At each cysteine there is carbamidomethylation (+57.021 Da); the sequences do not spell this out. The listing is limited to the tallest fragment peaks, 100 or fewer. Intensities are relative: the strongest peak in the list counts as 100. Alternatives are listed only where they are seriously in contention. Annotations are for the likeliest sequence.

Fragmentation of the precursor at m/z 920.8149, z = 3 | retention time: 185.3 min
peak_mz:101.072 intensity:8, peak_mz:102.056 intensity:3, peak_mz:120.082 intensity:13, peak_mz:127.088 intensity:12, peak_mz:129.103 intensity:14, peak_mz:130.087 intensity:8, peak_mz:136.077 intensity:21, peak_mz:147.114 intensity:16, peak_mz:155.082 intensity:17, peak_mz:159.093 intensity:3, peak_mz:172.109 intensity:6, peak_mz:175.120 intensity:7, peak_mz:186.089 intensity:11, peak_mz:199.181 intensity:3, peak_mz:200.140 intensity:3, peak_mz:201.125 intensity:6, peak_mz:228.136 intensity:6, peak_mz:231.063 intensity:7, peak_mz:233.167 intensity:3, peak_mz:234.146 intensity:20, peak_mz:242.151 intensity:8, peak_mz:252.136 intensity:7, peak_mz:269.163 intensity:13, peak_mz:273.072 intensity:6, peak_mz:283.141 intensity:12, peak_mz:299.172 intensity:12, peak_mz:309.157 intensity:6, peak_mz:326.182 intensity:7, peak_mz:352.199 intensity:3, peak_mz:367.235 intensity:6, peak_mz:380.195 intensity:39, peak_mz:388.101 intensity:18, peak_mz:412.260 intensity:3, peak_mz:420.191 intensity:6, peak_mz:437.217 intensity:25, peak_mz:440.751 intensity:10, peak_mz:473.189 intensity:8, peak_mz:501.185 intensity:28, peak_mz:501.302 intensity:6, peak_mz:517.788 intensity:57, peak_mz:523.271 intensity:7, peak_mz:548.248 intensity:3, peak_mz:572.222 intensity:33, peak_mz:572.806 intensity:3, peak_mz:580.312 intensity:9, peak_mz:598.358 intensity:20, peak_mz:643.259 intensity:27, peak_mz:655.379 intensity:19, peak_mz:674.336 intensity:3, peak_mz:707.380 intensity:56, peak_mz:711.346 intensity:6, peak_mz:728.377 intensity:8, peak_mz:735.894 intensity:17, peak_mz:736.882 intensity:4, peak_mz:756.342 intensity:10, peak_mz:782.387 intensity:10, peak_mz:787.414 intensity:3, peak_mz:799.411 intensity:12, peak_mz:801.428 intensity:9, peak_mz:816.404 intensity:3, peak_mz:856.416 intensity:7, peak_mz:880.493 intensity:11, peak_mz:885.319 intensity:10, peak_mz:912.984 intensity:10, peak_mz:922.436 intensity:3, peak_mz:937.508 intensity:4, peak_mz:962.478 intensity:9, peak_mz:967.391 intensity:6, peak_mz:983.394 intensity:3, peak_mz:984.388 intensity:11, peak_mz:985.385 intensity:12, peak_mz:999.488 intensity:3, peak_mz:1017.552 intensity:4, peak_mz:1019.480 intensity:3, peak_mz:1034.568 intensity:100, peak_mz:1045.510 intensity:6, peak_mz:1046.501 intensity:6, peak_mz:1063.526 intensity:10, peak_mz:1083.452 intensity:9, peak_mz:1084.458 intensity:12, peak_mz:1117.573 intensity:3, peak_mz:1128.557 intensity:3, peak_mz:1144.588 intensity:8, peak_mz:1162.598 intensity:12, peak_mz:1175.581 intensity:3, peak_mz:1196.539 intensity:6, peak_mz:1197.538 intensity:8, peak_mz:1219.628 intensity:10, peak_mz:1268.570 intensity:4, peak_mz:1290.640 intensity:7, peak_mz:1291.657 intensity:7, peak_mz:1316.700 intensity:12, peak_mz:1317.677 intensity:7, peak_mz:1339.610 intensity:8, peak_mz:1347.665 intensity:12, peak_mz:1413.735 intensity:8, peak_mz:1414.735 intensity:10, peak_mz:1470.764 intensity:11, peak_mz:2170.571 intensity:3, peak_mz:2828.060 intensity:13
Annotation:
- 147.11: y1 +K
- 234.15: y2 +S
- 501.30: y5 +PGI
- 598.36: y6 +P
- 655.38: y7 +G
- 880.49: y9 +PQ
- 440.75: y9²⁺
- 937.51: y10 +G
- 1034.57: y11 +P
- 517.79: y11²⁺
- 1219.63: y13 +GQ
- 1316.70: y14 +P
- 1413.74: y15 +P
- 707.38: y15²⁺
- 1470.76: y16 +G
- 735.89: y16²⁺
- 186.09: b2 +QG
- 299.17: b3 +L
- 412.26: b4 +L
- 728.38: b7 +QGM
- 799.41: b8 +A
- 962.48: b9 +Y
- 1063.53: b10 +T
- 1162.60: b11 +V
- 1290.64: b12 +Q
- 1347.67: b13 +G
- 129.10: y1-H2O
- 130.09: y1-NH3
- 242.15: y5-H2O²⁺
- 1017.55: y11-NH3
- 572.81: y12-H2O²⁺
- 580.31: b6-NH3
- 711.35: b7-NH3
- 782.39: b8-NH3
- 1045.51: b10-H2O
- 1046.50: b10-NH3
- 1144.59: b11-H2O
- 101.07: a1
- 127.09: int(GP-CO)
- 155.08: int(GP)
- 200.14: int(VQ-CO)
- 201.13: int(TV)
- 228.14: int(VQ)
- 252.14: int(GPP)
- 283.14: int(QGP)
- 309.16: int(GPPG)
- 380.20: int(QGPP)
- 437.22: int(PGQPG)
- 136.08: Imm-Y
- 1414.74: y15 isotope
What it could be:
1) QGLLQGMAYTVQGPPGQPGPQGPPGISK (prob. 0.98)
Modified residues: none
Bonds covered: 20 of 27
Source protein: Collagen alpha-1(XVII) chain (COL17A1, Q9UMD9)
Location: 1387-1414
Protein's organism: Homo sapiens
Measured neutral mass: 2759.423 Da
Order not fixed by the main ion series: Q1-G2, Q5-M7, G16-Q17, P20-Q21, P24-I26

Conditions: The sample under study is from Homo sapiens. Proteolysis: trypsin. The data were collected using HCD fragmentation.